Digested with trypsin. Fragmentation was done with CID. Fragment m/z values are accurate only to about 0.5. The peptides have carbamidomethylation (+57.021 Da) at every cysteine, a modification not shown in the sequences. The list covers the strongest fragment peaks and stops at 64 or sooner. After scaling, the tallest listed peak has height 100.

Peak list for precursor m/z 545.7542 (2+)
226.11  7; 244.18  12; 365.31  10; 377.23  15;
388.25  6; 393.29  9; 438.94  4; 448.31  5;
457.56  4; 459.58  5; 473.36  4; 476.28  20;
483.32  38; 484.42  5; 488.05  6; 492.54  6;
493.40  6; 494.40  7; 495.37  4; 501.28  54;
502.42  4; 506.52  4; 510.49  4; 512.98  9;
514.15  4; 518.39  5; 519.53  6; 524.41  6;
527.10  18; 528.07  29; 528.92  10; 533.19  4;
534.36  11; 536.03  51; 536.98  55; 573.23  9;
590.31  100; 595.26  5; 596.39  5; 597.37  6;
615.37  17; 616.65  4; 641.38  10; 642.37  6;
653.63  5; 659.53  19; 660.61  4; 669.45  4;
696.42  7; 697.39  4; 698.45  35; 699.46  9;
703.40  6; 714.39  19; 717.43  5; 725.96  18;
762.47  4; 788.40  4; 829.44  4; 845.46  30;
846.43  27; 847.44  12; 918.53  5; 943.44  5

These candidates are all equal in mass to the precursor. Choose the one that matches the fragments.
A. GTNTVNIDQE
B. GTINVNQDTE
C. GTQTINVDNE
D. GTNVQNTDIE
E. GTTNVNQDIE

The answer is C. Matched b and y ions stand at 3 for A, 2 for B, 10 for C, 1 for D and 3 for E.

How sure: 99%
Explained peaks: 377.23 y(3), 476.28 y(4), 590.31 y(5), 703.40 y(6), 388.25 b(4), 501.28 b(5), 615.37 b(6), 714.39 b(7), 829.44 b(8), 943.44 b(9), 244.18 y(2)-H2O, 573.23 y(5)-NH3, 483.32 b(5)-H2O, 597.37 b(6)-H2O, 696.42 b(7)-H2O, 473.36 a(5), 536.98 prec-H2O^2+, 502.42 b(5) isotope